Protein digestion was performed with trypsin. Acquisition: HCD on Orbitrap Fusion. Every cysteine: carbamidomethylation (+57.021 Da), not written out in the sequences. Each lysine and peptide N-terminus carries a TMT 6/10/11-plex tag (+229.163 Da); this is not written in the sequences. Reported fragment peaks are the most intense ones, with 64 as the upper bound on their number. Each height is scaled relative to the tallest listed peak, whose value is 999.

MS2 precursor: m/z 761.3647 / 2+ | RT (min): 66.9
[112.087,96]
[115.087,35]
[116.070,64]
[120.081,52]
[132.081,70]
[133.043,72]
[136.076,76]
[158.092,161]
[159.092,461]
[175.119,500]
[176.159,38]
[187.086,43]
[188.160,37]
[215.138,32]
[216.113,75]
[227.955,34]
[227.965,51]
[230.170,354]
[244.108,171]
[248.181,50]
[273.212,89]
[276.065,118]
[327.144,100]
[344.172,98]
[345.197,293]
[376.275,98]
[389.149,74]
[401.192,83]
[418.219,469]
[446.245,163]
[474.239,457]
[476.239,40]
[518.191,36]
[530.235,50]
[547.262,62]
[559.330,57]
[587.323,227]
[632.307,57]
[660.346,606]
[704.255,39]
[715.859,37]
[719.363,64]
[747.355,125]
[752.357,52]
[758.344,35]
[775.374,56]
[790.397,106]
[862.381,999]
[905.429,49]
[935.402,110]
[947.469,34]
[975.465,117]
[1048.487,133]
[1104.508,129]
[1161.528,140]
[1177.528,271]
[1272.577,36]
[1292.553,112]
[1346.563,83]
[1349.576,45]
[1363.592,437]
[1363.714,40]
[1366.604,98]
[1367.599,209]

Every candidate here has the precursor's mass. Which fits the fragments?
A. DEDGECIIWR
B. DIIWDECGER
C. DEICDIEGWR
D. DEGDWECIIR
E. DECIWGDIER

Answer: C
Tally of matched b and y ions: 6 for A, 4 for B, 16 for C, 5 for D and 7 for E.

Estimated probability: 0.99
Peak annotations:
| m/z | ion |
|---|---|
| 862.381 | b5 |
| 660.346 | y5 |
| 175.119 | y1 |
| 418.219 | y3 |
| 159.092 | W immonium |
| 474.239 | b2 |
| 230.170 | intact tag |
| 345.197 | b1 |
| 1177.528 | y9 |
| 587.323 | b3 |
| 244.108 | internal GW |
| 446.245 | a2 |
| 158.092 | y1-NH3 |
| 1161.528 | b8 |
| 1048.487 | y8 |
| 1104.508 | b7 |
| 747.355 | b4 |
| 276.065 | internal CD |
| 975.465 | b6 |
| 935.402 | y7 |
| 344.172 | y2-NH3 |
| 112.087 | R-NH3 immonium |
| 401.192 | y3-NH3 |
| 216.113 | internal GW-CO |
| 389.149 | internal ICD |
| 133.043 | C(cam) immonium |
| 719.363 | a4 |
| 547.262 | y4 |
| 559.330 | a3 |
| 775.374 | y6 |
| 752.357 | prec-H2O++ |
| 530.235 | y4-NH3 |
| 518.191 | internal EICD |
| 758.344 | y6-NH3 |
| 947.469 | a6 |